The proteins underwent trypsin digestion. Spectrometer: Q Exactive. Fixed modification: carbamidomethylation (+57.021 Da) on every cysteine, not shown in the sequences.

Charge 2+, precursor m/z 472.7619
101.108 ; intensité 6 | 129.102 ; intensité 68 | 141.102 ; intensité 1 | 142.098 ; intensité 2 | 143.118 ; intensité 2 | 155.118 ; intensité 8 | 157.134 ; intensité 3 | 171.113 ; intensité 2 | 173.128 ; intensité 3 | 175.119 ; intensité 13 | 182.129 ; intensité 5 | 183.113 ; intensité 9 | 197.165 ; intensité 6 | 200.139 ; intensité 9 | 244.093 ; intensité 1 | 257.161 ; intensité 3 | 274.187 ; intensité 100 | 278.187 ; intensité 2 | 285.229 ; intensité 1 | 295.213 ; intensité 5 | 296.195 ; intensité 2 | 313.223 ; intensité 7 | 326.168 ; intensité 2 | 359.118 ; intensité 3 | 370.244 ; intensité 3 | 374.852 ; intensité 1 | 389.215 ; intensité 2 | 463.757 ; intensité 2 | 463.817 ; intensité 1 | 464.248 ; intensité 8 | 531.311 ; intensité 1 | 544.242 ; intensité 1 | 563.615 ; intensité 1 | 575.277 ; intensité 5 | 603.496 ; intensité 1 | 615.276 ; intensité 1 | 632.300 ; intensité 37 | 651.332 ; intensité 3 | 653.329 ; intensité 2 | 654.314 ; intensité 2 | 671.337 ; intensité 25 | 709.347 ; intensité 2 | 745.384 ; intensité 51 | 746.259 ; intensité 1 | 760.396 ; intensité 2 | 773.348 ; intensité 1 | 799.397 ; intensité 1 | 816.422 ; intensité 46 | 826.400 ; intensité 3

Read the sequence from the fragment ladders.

The precursor sits at m/z 472.7619 with charge 2+, so the neutral mass is 943.509 Da.

With water plus a proton (19.018) as the starting point, the y ladder from the C-terminus reads:
y1 175.119: +156.101 = R
y2 274.187: +99.068 = V
y3 389.215: +115.028 = D
y 575.277: +186.062 = a gap that fits W, or A + D, or E + G (order open)
y 632.300: +57.023 = G
y 745.384: +113.084 = L/I
y 816.422: +71.038 = A
MH+ - last y ion: 128.09 = K

Reading the b ions from the N-terminus, with a proton (1.007) as the start:
b2 200.139: +199.132 = a gap that fits A + K (order open)
b3 313.223: +113.084 = L/I
b4 370.244: +57.021 = G
b 671.337: +301.093 = a gap that fits D + W (order open)
From: last b ion; to: whole peptide (MH+ - H2O); difference: 255.17 = a gap that fits R + V (order open)

The steps fix KALG[186.062 Da]DVR, where a mass stands for residues that they leave open. Each L may be isoleucine.

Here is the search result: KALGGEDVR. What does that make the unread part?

The gap of 186.062 is GE, calculated 186.064.
Its calculated mass is 943.509 Da, and the precursor gives 943.509.

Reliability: 99%
Assignments:
101.108 → a1
143.118 → internal-LG-CO
171.113 → internal-LG
175.119 → y1
182.129 → b2-H2O
183.113 → b2-NH3
200.139 → b2
244.093 → internal-GGE
257.161 → y2-NH3
274.187 → y2
285.229 → a3
295.213 → b3-H2O
296.195 → b3-NH3
313.223 → b3
359.118 → internal-GGED
370.244 → b4
389.215 → y3
463.757 → precursor-H2O^2
464.248 → precursor-NH3^2
575.277 → y5
615.276 → y6-NH3
632.300 → y6
653.329 → b7-H2O
654.314 → b7-NH3
671.337 → b7
745.384 → y7
799.397 → y8-NH3
816.422 → y8